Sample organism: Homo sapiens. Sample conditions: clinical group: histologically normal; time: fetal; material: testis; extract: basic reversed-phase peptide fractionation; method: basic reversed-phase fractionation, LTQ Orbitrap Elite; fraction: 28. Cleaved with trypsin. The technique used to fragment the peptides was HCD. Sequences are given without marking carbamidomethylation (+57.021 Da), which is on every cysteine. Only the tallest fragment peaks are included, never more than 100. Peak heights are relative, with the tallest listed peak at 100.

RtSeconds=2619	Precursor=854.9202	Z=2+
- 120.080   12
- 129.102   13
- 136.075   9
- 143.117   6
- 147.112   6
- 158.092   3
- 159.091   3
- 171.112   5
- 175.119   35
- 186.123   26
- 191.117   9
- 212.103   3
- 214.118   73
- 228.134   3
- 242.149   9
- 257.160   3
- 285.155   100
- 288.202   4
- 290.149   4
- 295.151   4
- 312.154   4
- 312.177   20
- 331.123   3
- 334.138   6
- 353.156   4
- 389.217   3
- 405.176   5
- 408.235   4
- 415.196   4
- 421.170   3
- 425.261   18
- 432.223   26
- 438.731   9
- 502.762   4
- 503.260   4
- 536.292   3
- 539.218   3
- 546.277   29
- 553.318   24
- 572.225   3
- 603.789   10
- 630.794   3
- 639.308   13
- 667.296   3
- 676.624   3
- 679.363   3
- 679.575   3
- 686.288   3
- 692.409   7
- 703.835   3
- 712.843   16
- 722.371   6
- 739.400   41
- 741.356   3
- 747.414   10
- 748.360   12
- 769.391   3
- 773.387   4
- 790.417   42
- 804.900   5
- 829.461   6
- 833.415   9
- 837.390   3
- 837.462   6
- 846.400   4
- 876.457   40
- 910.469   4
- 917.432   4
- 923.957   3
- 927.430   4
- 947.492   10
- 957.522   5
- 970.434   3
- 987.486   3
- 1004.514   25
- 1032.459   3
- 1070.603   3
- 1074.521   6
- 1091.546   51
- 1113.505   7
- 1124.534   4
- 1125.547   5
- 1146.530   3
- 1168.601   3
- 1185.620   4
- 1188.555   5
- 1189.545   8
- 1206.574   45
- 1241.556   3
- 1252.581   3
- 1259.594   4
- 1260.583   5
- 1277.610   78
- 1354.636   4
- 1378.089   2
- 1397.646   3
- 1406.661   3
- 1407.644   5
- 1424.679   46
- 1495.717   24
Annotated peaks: F immonium = 120.080, y1-NH3 = 158.092, W immonium = 159.091, y1 = 175.119, a2 = 186.123, b2 = 214.118, int QL = 242.149, a3 = 257.160, b3 = 285.155, int AFA = 290.149, y2-NH3 = 295.151, y2 = 312.177, int ADSG = 331.123, int FAD = 334.138, int SGAH = 353.156, int AFAD = 405.176, y3-NH3 = 408.235, int FADS = 421.170, y3 = 425.261, b4 = 432.223, y8^2 = 502.762, b5 = 503.260, y4-NH3 = 536.292, y9^2 = 546.277, y4 = 553.318, y10^2 = 603.789, y11-NH3^2 = 630.794, y11^2 = 639.308, y12-H2O^2 = 703.835, y12^2 = 712.843, y5-NH3 = 722.371, y5 = 739.400, y13^2 = 748.360, y14^2 = 804.900, precursor-NH3^2 = 846.400, y6 = 876.457, y7 = 947.492, b10 = 970.434, y8-NH3 = 987.486, y8 = 1004.514, y9-NH3 = 1074.521, y9 = 1091.546, y10-H2O = 1188.555, y10-NH3 = 1189.545, y10 = 1206.574, y11-H2O = 1259.594, y11-NH3 = 1260.583, y11 = 1277.610, b13 = 1397.646, y12-H2O = 1406.661, y12-NH3 = 1407.644, y12 = 1424.679, y13 = 1495.717
Putative IDs:
1. [+43.0058]-GIAFADSGAHWQLHR - 99%
Mods: carbamylation on the N-terminus; Theoretical neutral mass: 1707.8230 Da; Precursor mass error: +1.7 ppm; Source protein: Steroid 17-alpha-hydroxylase/17,20 lyase (CYP17A1, P05093); Location: 111-125; Taxon: Homo sapiens; Order not fixed by the main ion series: none